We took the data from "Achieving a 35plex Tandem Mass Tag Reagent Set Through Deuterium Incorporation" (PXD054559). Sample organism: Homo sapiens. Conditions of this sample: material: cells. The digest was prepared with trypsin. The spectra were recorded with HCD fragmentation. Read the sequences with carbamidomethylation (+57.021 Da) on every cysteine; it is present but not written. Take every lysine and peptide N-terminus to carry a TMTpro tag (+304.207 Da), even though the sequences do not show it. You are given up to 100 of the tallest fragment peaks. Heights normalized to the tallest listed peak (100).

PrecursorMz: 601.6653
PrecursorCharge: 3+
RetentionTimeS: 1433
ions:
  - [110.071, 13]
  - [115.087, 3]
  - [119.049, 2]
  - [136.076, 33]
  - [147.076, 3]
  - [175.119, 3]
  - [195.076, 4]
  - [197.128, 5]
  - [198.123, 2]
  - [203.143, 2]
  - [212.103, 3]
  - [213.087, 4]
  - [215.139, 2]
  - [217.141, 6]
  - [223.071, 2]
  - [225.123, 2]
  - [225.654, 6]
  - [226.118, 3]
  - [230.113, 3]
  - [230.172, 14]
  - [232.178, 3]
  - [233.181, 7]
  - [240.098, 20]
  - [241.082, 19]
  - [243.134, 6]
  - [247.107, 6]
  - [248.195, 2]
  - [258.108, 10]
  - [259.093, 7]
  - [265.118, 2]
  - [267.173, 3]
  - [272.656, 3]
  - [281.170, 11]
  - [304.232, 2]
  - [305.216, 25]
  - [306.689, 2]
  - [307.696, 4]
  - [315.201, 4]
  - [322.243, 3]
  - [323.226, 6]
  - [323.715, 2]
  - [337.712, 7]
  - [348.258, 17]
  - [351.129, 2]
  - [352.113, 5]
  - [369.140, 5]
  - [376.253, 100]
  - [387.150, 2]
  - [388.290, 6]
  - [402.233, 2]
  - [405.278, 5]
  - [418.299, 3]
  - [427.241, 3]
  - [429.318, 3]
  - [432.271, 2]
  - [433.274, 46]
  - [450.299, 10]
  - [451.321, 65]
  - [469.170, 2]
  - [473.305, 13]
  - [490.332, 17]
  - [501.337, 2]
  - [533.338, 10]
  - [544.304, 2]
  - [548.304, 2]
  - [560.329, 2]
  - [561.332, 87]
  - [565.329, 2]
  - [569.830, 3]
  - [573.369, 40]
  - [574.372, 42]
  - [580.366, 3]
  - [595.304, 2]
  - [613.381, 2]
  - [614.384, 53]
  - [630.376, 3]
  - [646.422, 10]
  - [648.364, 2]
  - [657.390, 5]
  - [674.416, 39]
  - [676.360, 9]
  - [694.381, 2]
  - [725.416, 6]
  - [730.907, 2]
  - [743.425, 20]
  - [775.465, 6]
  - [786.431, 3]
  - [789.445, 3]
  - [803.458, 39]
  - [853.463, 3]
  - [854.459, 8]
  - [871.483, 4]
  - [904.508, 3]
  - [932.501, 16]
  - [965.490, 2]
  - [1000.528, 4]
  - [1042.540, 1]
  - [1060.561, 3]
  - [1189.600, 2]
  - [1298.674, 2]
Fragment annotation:
Y immonium	136.076
int LE-CO	215.139
int LE-H2O	225.123
int EQ-CO	230.113
int EQ-H2O	240.098
int EE-H2O	241.082
int LE	243.134
int EQ	258.108
int EE	259.093
intact tag	305.216
y2++	307.696
int EEQ-H2O	369.140
int EEQ	387.150
a1+	405.278
y4-H2O++	427.241
b1+	433.274
y1+	451.321
a2+	533.338
b2-NH3+	544.304
b2+	561.332
y2+	614.384
a3+	646.422
b3-NH3+	657.390
b3+	674.416
y3-H2O+	725.416
y3+	743.425
a4+	775.465
b4-NH3+	786.431
b4+	803.458
y4-NH3+	854.459
y4+	871.483
a5+	904.508
b5+	932.501
y5+	1000.528
b6-H2O+	1042.540
b6+	1060.561
b7+	1189.600
Top candidate: QQLEEQEYK (very strong)
Molecular formula: C67[13C]14H129N15[15N]4O26
Calculated monoisotopic mass: 1801.9707 Da
Error: +1.9 ppm
Intensity explained: 56%
Bonds covered: 8 of 8
Protein match: CDK5 regulatory subunit-associated protein 2 (CDK5RAP2, Q96SN8)
Observed mass: 1801.974 Da